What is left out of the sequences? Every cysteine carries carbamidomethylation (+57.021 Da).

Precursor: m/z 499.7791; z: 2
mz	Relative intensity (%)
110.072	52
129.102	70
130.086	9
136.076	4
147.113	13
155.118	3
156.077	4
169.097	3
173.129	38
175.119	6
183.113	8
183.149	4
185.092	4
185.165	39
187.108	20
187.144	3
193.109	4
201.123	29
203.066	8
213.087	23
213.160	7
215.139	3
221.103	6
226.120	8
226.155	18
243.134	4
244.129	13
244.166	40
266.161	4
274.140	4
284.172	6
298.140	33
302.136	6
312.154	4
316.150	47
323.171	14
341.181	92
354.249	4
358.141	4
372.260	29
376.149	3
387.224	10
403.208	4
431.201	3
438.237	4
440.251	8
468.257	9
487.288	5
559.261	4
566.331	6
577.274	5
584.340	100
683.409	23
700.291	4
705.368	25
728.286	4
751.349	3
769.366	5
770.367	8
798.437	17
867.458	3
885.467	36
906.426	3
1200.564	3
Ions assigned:
584.340	y5
341.181	int PDK
129.102	y1-H2O
316.150	b3
244.166	y2
173.129	a2
885.467	y8
298.140	b3-H2O
201.123	b2
372.260	y3
683.409	y6
213.087	int PD
226.155	y2-H2O
798.437	y7
147.113	y1
244.129	int DK
130.086	y1-NH3
203.066	int SD
440.251	int VPDK
183.113	b2-H2O
302.136	int SDV
566.331	y5-H2O
487.288	y4
185.092	int PD-CO
312.154	int DVP
354.249	y3-H2O
438.237	int PDKP
867.458	y8-H2O
Assignment: ISDVPDKPK (confidence 0.99)
Molecular formula: C44H75N11O15 | Calculated mass: 997.5444 Da | Precursor error: -0.8 ppm | Bond coverage: 8 of 8 | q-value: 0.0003

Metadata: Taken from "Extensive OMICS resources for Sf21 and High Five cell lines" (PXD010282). The study's record names Spodoptera frugiperda and Trichoplusia ni. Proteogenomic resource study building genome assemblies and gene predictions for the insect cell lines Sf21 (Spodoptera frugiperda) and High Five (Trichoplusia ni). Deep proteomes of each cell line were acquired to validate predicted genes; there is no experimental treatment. Conditions of this sample: strain: Sf21; material: cells; extract: tryptic peptides, high pH reversed-phase prefractionated; method: MaxQuant Andromeda peak list, HCD FTMS. Enzyme used for proteolysis: trypsin. Charge deconvolution was applied to those fragments whose charge was readable.